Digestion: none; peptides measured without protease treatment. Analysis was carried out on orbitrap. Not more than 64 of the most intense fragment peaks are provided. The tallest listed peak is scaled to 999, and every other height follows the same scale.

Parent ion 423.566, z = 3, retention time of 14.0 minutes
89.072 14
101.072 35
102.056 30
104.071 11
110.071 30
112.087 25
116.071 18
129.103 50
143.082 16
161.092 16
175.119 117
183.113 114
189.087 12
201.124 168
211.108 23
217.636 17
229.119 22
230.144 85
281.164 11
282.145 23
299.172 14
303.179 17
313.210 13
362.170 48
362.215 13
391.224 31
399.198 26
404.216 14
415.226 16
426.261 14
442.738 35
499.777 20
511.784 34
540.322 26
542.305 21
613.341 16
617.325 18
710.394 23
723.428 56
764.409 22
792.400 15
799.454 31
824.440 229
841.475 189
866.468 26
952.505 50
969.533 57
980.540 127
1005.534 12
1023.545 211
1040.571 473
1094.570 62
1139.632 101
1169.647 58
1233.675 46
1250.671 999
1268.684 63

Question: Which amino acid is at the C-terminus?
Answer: It is arginine (R).

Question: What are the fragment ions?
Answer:
101.072	imm(Q)
102.056	a_1
112.087	imm(R-NH3)
175.119	y_1
201.124	a_2
211.108	b_2-H2O
229.119	b_2
230.144	y_3++
282.145	b_3-H2O
299.172	VAQ internal
313.210	y_2-H2O
511.784	y_8-H2O++
792.400	b_7-H2O
841.475	y_6
952.505	y_7-NH3
969.533	y_7
1023.545	y_8-NH3
1040.571	y_8
1094.570	b_9
1139.632	y_9
1268.684	prec

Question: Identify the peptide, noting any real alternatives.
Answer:
1. EVAQPREQRR (confidence 99%)

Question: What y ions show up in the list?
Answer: y1, y3, y6, y7, y8 and y9.

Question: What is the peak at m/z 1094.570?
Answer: The peak at m/z 1094.570 is b_9: the first 9 residues (EVAQPREQR), charge 1+.

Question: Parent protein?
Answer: Zinc finger FYVE domain-containing protein 9 (ZFYVE9, O95405), residues 818 to 827.

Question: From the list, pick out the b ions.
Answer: b2 and b9.